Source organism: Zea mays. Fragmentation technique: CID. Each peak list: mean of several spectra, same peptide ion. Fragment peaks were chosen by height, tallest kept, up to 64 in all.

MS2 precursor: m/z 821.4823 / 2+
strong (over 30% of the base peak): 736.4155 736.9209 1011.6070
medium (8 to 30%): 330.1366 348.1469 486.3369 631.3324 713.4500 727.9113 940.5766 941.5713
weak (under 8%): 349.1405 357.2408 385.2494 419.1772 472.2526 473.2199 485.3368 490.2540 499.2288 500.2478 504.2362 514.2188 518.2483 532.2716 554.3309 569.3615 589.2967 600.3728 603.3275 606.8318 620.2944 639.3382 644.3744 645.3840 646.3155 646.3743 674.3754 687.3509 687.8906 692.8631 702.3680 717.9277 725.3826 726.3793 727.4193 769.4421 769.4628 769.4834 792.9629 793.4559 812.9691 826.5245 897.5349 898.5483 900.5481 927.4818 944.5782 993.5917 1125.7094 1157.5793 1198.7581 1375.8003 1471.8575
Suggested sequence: GLPSYIANLLDKPLK (prob. 0.99)
Molecular formula: C77H128N18O21 | Residues whose order the peaks leave open: P13-K15
Assignments: 736.9209 = y13(2+) M+1, 736.4155 = y13(2+), 1011.6070 = y9, 713.4500 = y6, 348.1469 = int PSY, 330.1366 = int PSY-H2O, 631.3324 = b6, 940.5766 = y8, 727.9113 = y13-NH3(2+), 1471.8575 = y13, 826.5245 = y7, 485.3368 = y4, 793.4559 = y14(2+) M+1, 532.2716 = int PSYIA, 1157.5793 = b11, 357.2408 = y3, 500.2478 = b5-H2O, 518.2483 = b5, 687.8906 = y12(2+), 792.9629 = y14(2+), 812.9691 = precursor-NH3(2+), 490.2540 = a5, 993.5917 = y9-H2O, 554.3309 = y10-NH3(2+), 600.3728 = y5, 646.3155 = int PSYIAN, 727.4193 = y13-H2O(2+), 702.3680 = b7, 644.3744 = y11(2+), 674.3754 = a7